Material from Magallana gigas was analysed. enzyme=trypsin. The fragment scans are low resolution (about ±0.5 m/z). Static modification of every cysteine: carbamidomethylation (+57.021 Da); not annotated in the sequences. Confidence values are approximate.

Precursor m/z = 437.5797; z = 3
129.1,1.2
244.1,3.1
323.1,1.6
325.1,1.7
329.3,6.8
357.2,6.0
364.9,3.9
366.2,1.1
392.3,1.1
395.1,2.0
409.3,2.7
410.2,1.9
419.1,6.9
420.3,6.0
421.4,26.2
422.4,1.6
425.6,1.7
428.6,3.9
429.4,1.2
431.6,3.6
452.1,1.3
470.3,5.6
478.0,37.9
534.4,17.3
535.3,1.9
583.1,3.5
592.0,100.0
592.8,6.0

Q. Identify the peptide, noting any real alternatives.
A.
* GADLIIALTHMR, probability 0.99

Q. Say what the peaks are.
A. b_2 129.1; b_3 244.1; b_4 357.2; y_6++ 364.9; y_7++ 421.4; precursor-H2O+++ 431.6; b_5 470.3; y_8++ 478.0; y_9++ 534.4; y_10++ 592.0

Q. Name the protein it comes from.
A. Protein 5NUC (CGI_10022233, K1RDW4), residues 253 to 264 (not unique: other genes encoding it, 3).

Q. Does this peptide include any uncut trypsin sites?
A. There are none.

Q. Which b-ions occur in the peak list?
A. b2, b3, b4 and b5.